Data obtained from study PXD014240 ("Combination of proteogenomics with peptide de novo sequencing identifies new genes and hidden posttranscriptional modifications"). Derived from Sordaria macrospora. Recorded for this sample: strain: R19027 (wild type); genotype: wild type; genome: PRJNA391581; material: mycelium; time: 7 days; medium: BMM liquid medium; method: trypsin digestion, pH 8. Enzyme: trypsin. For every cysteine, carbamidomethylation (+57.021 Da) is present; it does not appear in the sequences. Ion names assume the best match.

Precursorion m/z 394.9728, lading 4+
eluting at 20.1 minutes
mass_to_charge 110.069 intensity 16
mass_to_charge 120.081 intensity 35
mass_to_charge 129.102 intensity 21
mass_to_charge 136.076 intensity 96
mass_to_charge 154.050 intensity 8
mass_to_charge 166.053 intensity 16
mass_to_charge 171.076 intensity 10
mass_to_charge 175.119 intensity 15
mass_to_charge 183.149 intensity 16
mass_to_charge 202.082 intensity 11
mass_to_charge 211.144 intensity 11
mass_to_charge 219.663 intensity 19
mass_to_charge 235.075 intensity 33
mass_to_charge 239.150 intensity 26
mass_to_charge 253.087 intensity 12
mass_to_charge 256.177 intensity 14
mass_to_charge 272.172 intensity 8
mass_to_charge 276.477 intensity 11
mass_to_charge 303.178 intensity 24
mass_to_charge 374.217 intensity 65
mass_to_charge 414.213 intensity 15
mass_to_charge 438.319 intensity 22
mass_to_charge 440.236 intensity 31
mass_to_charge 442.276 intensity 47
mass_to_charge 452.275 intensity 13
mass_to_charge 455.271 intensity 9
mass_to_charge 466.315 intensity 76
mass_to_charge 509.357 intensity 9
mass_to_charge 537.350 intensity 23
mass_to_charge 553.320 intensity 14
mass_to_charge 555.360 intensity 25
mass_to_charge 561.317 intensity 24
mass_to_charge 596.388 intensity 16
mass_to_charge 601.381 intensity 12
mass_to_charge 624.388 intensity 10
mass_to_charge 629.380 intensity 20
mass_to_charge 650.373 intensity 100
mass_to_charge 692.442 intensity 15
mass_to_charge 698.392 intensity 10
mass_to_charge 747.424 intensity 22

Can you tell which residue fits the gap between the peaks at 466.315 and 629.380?
Measured gap 163.065 versus residue mass 163.063: a match to tyrosine (Y).

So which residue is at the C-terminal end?
Arginine, i.e. R.

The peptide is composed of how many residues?
Its length is 14 residues.

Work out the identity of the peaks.
175.119 y1
303.178 y3
440.236 y4
553.320 y5
650.373 y6
747.424 y7
374.217 y7 2+
256.177 b2
466.315 b4
629.380 b5
239.150 b2-NH3
120.081 b2-NH3 2+
698.392 b6-H2O
438.319 a4
601.381 a5
183.149 internal-PL-CO
202.082 internal-SN
211.144 internal-PL
110.069 immonium H
136.076 immonium Y

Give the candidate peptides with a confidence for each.
VRPLYSNPPIHGAR [firm]

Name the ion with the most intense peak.
The ion y6 gives the peak at m/z 650.373; it corresponds to the last 6 residues (PIHGAR), charge 1+.

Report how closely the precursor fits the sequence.
Error in ppm: -0.8 (calculated m/z 394.9731).